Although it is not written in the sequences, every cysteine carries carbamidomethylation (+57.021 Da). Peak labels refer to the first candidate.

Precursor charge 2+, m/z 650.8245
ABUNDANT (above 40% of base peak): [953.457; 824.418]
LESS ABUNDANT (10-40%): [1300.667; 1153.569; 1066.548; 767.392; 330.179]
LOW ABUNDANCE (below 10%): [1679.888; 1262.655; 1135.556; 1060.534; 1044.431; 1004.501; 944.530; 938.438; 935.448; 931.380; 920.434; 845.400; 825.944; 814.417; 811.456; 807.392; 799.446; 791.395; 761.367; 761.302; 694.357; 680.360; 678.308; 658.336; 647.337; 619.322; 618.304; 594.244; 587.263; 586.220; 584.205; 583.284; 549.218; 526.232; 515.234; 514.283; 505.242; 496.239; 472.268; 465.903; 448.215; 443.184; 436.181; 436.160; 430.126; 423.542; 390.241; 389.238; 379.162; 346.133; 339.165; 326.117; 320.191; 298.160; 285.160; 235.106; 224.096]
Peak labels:
- 953.457: y8+
- 824.418: y7+
- 1066.548: y9+
- 767.392: y6+
- 1153.569: y10+
- 330.179: b3-H2O+
- 680.360: y5+
- 935.448: y8-H2O+
- 436.181: GSYQ internal
- 1135.556: y10-H2O+
- 807.392: y7-NH3+
- 235.106: b2+
- 320.191: a3+
- 389.238: y3+
- 379.162: SYQ internal
Peptide candidates:
  FSIEGSYQLEK: almost certain, 99%
PTMs: none
Formula: C59H89N13O20
Theoretical neutral mass: 1299.6347 Da
Mass error: -0.2 ppm
Cleavages seen: 7 of 10
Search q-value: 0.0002
Precursor neutral mass: 1299.634 Da

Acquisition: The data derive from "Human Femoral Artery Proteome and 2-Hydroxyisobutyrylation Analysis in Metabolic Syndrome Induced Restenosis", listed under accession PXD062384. The sample was sourced from Homo sapiens. Proteolytic enzyme: trypsin. The instrument used was timsTOF Pro. Fragment peaks have been charge-reduced to 1+ wherever their charge could be determined.